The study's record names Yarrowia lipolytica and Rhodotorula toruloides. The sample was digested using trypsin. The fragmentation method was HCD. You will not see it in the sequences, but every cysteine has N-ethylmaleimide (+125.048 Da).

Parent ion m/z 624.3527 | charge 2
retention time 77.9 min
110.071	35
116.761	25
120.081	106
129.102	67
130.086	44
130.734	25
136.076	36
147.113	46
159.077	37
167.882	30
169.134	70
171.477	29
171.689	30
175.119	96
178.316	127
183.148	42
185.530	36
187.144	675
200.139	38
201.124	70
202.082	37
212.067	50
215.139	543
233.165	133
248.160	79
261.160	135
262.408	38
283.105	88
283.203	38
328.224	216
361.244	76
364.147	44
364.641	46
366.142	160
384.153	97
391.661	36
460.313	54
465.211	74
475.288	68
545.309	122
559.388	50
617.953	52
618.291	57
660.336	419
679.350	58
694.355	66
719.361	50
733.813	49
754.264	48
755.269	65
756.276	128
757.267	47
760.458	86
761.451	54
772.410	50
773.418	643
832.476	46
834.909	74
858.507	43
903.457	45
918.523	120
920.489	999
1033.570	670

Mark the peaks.
175.119 = y1 +R, 545.309 = y4 +EIQ, 660.336 = y5 +D, 773.418 = y6 +I, 920.489 = y7 +F, 1033.570 = y8 +L, 215.139 = b2 +TL, 328.224 = b3 +L, 475.288 = b4 +F, 903.457 = y7-NH3, 187.144 = a2, 233.165 = internal-LF-CO, 261.160 = internal-LF, 120.081 = Imm-F

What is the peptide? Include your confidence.
TLLFIDEIQR (99%)

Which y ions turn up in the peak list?
y1, y4, y5, y6, y7 and y8.

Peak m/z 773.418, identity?
That peak, m/z 773.418, is y6: the last 6 residues (IDEIQR), charge 1+.

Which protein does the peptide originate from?
AAA+ ATPase domain-containing protein (Rt10032_c06g2857, A0A511KEN7, Rhodotorula toruloides), residues 805 to 814 (not unique: other genes encoding it, 2).